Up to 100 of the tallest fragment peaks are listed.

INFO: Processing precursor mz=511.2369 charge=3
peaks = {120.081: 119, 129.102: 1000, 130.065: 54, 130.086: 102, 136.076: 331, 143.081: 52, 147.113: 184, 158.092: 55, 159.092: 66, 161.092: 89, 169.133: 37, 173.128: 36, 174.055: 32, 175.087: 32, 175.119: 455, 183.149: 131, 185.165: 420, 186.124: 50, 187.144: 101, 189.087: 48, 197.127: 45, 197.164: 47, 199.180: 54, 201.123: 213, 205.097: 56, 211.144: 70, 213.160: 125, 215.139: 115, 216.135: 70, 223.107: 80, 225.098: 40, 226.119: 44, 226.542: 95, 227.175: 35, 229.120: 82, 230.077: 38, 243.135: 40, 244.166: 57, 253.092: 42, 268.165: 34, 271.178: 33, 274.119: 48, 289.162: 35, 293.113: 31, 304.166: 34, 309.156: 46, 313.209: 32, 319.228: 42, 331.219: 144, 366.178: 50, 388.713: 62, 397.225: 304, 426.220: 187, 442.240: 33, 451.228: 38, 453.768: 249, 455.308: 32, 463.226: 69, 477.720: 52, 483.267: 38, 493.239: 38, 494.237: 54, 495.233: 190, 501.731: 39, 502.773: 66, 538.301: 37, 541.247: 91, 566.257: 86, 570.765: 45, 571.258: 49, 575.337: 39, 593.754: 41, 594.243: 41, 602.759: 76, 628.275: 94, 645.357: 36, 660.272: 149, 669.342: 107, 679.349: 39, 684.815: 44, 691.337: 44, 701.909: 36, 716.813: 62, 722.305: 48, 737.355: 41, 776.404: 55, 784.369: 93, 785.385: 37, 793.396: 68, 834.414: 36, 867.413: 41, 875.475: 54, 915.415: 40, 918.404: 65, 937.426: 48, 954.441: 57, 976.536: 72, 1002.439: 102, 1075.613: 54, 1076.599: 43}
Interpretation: VLDWSM(ox)DKDHNR
Posterior probability: 80%
Alternatives: VLDW(ox)SMDKDHNR 15%
Source protein: glutamate formimidoyltransferase (Ferpe_1011, H9UC77)
Residues: 34-45
Annotated peaks for the first candidate: 175.119 y1, 289.162 y2, 426.220 y3, 541.247 y4, 669.342 y5, 784.369 y6, 602.759 y9(2+), 660.272 y10(2+), 716.813 y11(2+), 213.160 b2, 158.092 y1-NH3, 954.441 y8-CH4SO, 570.765 y9-CH4SO(2+), 593.754 y9-H2O(2+), 594.243 y9-NH3(2+), 628.275 y10-CH4SO(2+), 684.815 y11-CH4SO(2+), 185.165 a2, 495.233 int. KDHN, 159.092 imm. W

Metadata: In terms of species, the sample is from Fervidobacterium pennivorans DSM 9078. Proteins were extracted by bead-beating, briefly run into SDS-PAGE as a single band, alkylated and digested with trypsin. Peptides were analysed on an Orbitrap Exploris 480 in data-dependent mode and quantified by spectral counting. Conditions of this sample: strain: DSM 9078; genome: CP003260. Digest: trypsin. Acquired on Orbitrap Exploris 480.